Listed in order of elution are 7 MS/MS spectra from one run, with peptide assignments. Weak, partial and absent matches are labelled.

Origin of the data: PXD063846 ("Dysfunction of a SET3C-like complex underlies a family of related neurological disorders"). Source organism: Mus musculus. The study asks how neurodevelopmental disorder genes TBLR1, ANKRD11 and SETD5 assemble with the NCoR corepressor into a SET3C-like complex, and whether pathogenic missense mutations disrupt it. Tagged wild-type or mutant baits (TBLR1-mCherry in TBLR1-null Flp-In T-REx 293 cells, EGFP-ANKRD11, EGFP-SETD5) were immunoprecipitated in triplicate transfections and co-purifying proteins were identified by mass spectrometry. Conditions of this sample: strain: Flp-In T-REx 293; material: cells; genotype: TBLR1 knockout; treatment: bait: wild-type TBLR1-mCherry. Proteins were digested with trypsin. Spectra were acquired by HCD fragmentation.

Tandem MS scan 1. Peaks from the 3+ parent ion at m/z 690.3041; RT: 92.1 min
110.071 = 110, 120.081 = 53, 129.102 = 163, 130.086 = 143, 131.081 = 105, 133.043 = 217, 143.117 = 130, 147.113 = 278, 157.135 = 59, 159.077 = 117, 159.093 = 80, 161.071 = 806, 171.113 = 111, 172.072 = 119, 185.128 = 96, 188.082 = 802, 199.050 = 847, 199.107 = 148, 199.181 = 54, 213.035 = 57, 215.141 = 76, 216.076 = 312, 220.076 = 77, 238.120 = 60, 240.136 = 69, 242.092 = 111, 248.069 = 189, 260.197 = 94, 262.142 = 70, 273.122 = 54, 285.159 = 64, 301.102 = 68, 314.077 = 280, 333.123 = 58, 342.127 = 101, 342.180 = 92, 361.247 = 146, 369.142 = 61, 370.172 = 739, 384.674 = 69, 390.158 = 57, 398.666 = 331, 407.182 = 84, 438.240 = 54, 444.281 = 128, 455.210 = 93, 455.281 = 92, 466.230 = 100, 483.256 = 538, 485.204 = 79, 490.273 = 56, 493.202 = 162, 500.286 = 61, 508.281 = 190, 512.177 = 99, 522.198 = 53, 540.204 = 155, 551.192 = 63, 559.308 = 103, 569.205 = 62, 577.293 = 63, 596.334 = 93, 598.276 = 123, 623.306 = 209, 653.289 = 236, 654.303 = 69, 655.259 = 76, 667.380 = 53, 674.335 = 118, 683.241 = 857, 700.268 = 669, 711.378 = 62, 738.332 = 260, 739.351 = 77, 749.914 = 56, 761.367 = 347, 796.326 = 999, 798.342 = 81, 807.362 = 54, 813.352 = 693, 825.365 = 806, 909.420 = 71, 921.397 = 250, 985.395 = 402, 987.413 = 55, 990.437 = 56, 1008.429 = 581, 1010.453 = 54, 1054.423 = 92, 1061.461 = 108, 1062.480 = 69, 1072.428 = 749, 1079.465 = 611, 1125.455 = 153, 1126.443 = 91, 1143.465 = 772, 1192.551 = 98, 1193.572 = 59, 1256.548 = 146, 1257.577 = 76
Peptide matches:
- (+26.02)-WDPSGMLLASC(+57.02)SDDM(+15.99)TLK: low, 60%
Peak identities:
  147.11 y1+
  260.20 y2+
  361.25 y3+
  508.28 y4+
  623.31 y5+
  738.33 y6+
  825.37 y7+
  985.40 y8+
  493.20 y8++
  1072.43 y9+
  1143.47 y10+
  1256.55 y11+
  813.35 b7+
  129.10 y1-H2O+
  130.09 y1-NH3+
  444.28 y4-CH4SO+
  490.27 y4-H2O+
  559.31 y5-CH4SO+
  674.34 y6-CH4SO+
  761.37 y7-CH4SO+
  921.40 y8-CH4SO+
  1008.43 y9-CH4SO+
  1054.42 y9-H2O+
  1079.47 y10-CH4SO+
  1125.46 y10-H2O+
  1126.44 y10-NH3+
  1192.55 y11-CH4SO+
  133.04 imm C(cam)
  159.09 imm W

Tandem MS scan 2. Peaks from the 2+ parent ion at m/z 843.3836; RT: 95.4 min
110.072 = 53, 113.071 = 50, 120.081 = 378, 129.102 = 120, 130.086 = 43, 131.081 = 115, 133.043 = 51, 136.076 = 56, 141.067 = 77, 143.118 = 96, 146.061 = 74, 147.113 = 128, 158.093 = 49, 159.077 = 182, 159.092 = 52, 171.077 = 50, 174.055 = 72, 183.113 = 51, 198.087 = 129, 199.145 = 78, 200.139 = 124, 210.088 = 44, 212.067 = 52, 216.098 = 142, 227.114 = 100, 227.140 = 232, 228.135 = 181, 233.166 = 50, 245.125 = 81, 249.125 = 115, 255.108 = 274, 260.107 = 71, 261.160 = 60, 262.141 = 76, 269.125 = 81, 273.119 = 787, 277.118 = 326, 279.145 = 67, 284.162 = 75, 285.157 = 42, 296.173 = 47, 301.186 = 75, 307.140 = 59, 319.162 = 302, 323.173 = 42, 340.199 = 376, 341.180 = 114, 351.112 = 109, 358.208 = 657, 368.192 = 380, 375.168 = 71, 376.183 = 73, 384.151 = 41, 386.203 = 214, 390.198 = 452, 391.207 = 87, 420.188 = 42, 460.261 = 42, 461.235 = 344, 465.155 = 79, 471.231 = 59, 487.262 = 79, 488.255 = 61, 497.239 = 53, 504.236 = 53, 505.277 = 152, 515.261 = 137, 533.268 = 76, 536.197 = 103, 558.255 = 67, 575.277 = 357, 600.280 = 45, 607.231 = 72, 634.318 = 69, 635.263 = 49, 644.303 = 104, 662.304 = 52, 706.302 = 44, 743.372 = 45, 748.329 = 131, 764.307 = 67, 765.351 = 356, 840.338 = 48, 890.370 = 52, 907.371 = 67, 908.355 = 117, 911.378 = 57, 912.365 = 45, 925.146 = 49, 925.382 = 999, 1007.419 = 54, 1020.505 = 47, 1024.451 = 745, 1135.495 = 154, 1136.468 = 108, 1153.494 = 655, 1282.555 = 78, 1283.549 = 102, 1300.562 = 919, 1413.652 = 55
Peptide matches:
- GTGGIFEVC(+57.02)W(+3.99)NAAGDK: fairly high, 90%
Peak identities:
  147.11 y1+
  262.14 y2+
  319.16 y3+
  390.20 y4+
  461.24 y5+
  575.28 y6+
  765.35 y7+
  925.38 y8+
  1024.45 y9+
  1153.49 y10+
  1300.56 y11+
  1413.65 y12+
  159.08 b2+
  216.10 b3+
  273.12 b4+
  386.20 b5+
  533.27 b6+
  129.10 y1-H2O+
  130.09 y1-NH3+
  558.26 y6-NH3+
  748.33 y7-NH3+
  907.37 y8-H2O+
  908.36 y8-NH3+
  1007.42 y9-NH3+
  1136.47 y10-NH3+
  1282.56 y11-H2O+
  141.07 b2-H2O+
  198.09 b3-H2O+
  255.11 b4-H2O+
  368.19 b5-H2O+
  515.26 b6-H2O+
  644.30 b7-H2O+
  743.37 b8-H2O+
  131.08 a2+
  245.13 a4+
  358.21 a5+
  505.28 a6+
  228.14 internal GGI
  233.17 internal IF-CO
  249.13 internal FE-CO
  260.11 internal VC(+57.02)
  261.16 internal IF
  277.12 internal FE
  351.11 internal C(+57.02)W(+3.99)
  376.18 internal FEV
  465.16 internal C(+57.02)W(+3.99)N
  120.08 imm F
  133.04 imm C(cam)
  159.09 imm W
  1283.55 y11-H2O+ isotope

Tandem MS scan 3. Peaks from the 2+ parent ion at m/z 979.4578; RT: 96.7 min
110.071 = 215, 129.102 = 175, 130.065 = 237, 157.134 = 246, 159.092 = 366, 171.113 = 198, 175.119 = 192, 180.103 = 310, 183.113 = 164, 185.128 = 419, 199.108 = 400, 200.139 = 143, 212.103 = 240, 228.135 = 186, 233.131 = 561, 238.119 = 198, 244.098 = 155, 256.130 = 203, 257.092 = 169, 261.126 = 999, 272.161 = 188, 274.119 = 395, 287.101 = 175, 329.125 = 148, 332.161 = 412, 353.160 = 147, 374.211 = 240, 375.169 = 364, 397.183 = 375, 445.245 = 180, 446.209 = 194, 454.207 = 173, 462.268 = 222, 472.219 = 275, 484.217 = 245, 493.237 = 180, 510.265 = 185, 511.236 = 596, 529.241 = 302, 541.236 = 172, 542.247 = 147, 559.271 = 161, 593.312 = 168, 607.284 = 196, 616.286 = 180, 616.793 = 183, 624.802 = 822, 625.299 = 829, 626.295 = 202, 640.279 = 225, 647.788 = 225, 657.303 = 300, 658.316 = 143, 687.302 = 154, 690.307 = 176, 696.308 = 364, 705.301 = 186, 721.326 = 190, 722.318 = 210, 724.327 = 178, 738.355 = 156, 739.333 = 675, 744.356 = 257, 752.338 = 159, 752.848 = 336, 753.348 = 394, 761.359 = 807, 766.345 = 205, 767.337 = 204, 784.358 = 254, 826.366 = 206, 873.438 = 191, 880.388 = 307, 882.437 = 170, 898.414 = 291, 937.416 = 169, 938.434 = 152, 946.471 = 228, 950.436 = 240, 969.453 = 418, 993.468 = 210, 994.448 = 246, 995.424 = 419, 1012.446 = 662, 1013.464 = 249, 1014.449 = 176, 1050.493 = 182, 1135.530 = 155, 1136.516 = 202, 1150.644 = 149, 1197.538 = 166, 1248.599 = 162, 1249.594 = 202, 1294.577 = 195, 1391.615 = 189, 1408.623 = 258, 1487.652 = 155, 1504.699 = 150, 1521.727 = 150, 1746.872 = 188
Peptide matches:
- WSPTGPGTNNPNANLM(+15.99)LAS: high, 99%
Peak identities:
  946.47 y9+
  274.12 b2+
  472.22 b4+
  529.24 b5+
  626.30 b6+
  784.36 b8+
  898.41 b9+
  1012.45 b10+
  1294.58 b13+
  1408.62 b14+
  1521.73 b15+
  272.16 y3-H2O+
  353.16 b3-H2O+
  454.21 b4-H2O+
  511.24 b5-H2O+
  766.35 b8-H2O+
  880.39 b9-H2O+
  994.45 b10-H2O+
  995.42 b10-NH3+
  1391.62 b14-NH3+
  1504.70 b15-NH3+
  212.10 internal GPG
  238.12 internal PTG-H2O
  256.13 internal PTG
  332.16 internal M(+15.99)LA
  374.21 internal LM(+15.99)L
  375.17 internal NLM(+15.99)
  397.18 internal NPNA
  445.25 internal LM(+15.99)LA
  446.21 internal ANLM(+15.99)
  484.22 internal PGTNN
  510.27 internal PNANL
  657.30 internal PNANLM(+15.99)
  159.09 imm W

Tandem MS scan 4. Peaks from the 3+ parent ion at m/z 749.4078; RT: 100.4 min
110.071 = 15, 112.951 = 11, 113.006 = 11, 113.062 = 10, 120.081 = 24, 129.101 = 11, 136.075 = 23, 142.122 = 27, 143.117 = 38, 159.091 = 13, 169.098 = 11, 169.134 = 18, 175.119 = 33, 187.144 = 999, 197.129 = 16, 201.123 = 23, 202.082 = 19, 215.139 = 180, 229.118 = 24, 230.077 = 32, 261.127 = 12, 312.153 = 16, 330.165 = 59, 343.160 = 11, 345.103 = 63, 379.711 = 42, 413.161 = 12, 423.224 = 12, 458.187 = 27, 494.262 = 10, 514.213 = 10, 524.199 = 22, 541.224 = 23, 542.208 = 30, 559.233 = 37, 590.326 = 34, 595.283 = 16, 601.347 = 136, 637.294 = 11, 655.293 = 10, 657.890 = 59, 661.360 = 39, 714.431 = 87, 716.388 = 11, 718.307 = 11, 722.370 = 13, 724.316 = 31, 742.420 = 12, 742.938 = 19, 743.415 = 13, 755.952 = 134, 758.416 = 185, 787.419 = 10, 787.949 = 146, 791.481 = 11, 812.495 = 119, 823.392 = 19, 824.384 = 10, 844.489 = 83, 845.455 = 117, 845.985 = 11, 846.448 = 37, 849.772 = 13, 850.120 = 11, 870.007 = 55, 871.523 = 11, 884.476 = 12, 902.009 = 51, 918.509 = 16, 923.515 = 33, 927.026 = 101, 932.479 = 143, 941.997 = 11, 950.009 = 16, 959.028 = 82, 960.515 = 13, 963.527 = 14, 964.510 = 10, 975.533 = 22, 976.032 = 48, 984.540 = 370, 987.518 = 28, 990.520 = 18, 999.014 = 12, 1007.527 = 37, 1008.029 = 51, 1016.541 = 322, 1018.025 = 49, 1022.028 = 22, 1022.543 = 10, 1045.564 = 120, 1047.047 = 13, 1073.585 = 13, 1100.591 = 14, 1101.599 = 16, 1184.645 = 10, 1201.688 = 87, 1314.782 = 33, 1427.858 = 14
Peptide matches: no peptide assigned

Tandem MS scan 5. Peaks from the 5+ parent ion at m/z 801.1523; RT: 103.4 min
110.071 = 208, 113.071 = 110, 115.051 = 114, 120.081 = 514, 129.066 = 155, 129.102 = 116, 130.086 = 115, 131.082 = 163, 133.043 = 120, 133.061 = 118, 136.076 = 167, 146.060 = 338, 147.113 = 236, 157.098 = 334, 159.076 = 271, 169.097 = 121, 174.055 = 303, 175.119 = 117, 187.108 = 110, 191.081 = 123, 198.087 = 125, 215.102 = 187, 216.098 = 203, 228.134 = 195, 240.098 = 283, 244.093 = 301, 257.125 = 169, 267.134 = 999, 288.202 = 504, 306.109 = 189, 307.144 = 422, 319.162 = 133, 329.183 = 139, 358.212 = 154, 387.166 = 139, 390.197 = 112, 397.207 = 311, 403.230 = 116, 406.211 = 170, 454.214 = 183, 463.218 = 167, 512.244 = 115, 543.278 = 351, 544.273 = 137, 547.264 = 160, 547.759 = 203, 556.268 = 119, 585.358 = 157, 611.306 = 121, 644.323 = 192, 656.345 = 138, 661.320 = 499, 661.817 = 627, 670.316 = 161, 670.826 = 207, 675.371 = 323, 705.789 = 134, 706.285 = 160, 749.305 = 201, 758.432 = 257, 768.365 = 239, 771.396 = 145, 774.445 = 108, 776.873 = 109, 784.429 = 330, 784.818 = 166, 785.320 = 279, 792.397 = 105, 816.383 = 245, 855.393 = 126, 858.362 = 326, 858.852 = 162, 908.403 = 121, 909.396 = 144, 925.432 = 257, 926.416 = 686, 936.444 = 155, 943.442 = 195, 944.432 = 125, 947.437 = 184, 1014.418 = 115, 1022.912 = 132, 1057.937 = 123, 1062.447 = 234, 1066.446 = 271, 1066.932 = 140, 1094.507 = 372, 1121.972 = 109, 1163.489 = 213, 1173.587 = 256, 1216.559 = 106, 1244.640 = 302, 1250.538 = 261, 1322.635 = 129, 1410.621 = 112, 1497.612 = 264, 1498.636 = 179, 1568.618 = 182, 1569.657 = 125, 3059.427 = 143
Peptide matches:
- QQFPFHSAPALDVDWQSN(+0.98)NTFASC(+57.02)STDMC(+57.02)IHVC(+57.02)K picked at isotope +2: very low, 35%
- QQFPFHSAPALDVDWQSNN(+0.98)TFASC(+57.02)STDMC(+57.02)IHVC(+57.02)K picked at isotope +2: very low, 35%
- QQFPFHSAPALDVDWQ(+0.98)SNNTFASC(+57.02)STDMC(+57.02)IHVC(+57.02)K picked at isotope +2: very low, 15%
- QQFPFHSAPALDVDWQSNNTFASC(+57.02)STDMC(+57.02)IHVC(+57.02)K picked at isotope +3: very low, 10%
Peak identities (top candidate):
  147.11 y1+
  307.14 y2+
  406.21 y3+
  543.28 y4+
  656.35 y5+
  816.38 y6+
  947.44 y7+
  1062.45 y8+
  1163.49 y9+
  1250.54 y10+
  705.79 y11++
  1497.61 y12+
  749.31 y12++
  1568.62 y13+
  784.82 y13++
  858.36 y14++
  1066.93 y18++
  257.13 b2+
  943.44 b8+
  556.27 b10++
  670.32 b12++
  1216.56 b21++
  129.10 y1-H2O+
  130.09 y1-NH3+
  1014.42 y17-H2O++
  1057.94 y18-H2O++
  1121.97 y19-H2O++
  240.10 b2-NH3+
  387.17 b3-NH3+
  855.39 b7-NH3+
  925.43 b8-H2O+
  926.42 b8-NH3+
  463.22 b8-H2O++
  512.24 b9-NH3++
  1094.51 b10-NH3+
  547.26 b10-H2O++
  547.76 b10-NH3++
  1322.64 b12-NH3+
  661.32 b12-H2O++
  661.82 b12-NH3++
  768.37 b14-H2O++
  1410.62 b25-NH3++
  131.08 internal SA-CO
  159.08 internal SA
  169.10 internal AP
  187.11 internal DV-CO
  198.09 internal QS-H2O
  215.10 internal DV
  216.10 internal QS
  397.21 internal PALD
  611.31 internal PALDVD
  110.07 imm H
  120.08 imm F
  133.04 imm C(cam)
  706.29 y11++ isotope
  785.32 y13++ isotope

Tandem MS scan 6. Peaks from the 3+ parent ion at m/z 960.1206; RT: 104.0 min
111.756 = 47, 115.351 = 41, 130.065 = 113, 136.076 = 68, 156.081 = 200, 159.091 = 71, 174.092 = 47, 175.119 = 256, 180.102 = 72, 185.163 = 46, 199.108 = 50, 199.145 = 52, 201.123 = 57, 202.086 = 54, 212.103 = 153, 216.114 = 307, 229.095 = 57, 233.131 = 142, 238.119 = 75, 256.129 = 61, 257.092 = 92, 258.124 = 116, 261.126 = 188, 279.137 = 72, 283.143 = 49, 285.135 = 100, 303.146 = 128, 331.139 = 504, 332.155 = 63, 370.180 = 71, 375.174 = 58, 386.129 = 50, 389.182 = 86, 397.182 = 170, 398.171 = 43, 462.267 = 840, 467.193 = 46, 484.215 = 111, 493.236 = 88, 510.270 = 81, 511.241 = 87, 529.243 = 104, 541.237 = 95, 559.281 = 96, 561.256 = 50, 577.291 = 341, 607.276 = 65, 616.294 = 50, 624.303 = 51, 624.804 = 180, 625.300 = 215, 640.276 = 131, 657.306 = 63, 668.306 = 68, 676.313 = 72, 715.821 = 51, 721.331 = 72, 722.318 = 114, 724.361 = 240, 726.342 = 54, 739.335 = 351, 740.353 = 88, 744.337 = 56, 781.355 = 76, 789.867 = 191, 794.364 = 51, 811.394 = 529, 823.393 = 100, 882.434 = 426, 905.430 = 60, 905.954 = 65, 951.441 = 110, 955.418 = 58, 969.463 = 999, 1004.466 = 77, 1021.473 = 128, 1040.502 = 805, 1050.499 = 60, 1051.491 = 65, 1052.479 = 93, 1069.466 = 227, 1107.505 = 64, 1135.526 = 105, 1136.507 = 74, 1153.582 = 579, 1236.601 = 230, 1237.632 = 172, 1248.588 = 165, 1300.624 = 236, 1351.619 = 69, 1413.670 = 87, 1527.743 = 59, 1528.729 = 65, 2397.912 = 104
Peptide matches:
- (+57.02)-WSPTGPGTNNPNANLM(+15.99)LASASFDSTVR: medium, 70%
Peak identities:
  175.12 y1+
  462.27 y4+
  577.29 y5+
  724.36 y6+
  811.39 y7+
  882.43 y8+
  969.46 y9+
  1040.50 y10+
  1153.58 y11+
  1300.62 y12+
  1527.74 y14+
  331.14 b2+
  529.24 b4+
  955.42 b9+
  1069.47 b10+
  559.28 y5-H2O+
  794.36 y7-NH3+
  722.32 b7-H2O+
  216.11 a1+
  303.15 a2+
  199.11 internal PT
  201.12 internal TV
  212.10 internal NP
  233.13 internal LM(+15.99)-CO
  238.12 internal PTG-H2O
  256.13 internal PTG
  261.13 internal LM(+15.99)
  397.18 internal NPNA
  484.22 internal PGTNN
  510.27 internal PNANL
  657.31 internal PNANLM(+15.99)
  159.09 imm W

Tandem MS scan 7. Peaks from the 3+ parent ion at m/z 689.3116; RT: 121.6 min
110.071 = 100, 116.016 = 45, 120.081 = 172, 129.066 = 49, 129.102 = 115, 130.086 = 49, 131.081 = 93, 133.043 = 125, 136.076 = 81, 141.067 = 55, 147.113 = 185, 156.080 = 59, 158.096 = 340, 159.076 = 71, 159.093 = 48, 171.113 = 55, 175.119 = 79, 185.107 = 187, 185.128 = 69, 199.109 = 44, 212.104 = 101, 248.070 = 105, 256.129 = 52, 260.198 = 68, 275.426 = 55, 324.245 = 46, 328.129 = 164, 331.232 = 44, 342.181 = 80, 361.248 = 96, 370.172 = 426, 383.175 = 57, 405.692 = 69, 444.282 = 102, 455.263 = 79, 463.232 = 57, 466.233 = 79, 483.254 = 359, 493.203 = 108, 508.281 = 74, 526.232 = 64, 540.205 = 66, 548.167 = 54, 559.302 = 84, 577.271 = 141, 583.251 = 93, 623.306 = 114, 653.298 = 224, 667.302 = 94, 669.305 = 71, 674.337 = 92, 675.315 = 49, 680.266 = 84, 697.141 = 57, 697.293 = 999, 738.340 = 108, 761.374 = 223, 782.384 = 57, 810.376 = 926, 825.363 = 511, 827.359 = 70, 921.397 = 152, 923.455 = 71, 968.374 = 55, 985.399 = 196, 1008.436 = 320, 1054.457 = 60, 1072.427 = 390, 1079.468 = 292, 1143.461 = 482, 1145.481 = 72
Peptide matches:
- (+26.02)-WDPTGNLLASC(+57.02)SDDM(+15.99)TLK: fairly high, 85%
Peak identities:
  147.11 y1+
  260.20 y2+
  361.25 y3+
  508.28 y4+
  623.31 y5+
  738.34 y6+
  825.36 y7+
  985.40 y8+
  493.20 y8++
  1072.43 y9+
  1143.46 y10+
  328.13 b2+
  526.23 b4+
  583.25 b5+
  697.29 b6+
  810.38 b7+
  923.46 b8+
  129.10 y1-H2O+
  130.09 y1-NH3+
  444.28 y4-CH4SO+
  674.34 y6-CH4SO+
  921.40 y8-CH4SO+
  968.37 y8-NH3+
  1008.44 y9-CH4SO+
  1079.47 y10-CH4SO+
  680.27 b6-NH3+
  185.11 a1+
  782.38 a7+
  131.08 internal TG-CO
  141.07 internal TG-H2O
  159.08 internal TG
  171.11 internal PT-CO
  185.13 internal LA
  199.11 internal PT
  248.07 internal SC(+57.02)
  256.13 internal PTG
  370.17 internal PTGN
  483.25 internal PTGNL
  133.04 imm C(cam)
  159.09 imm W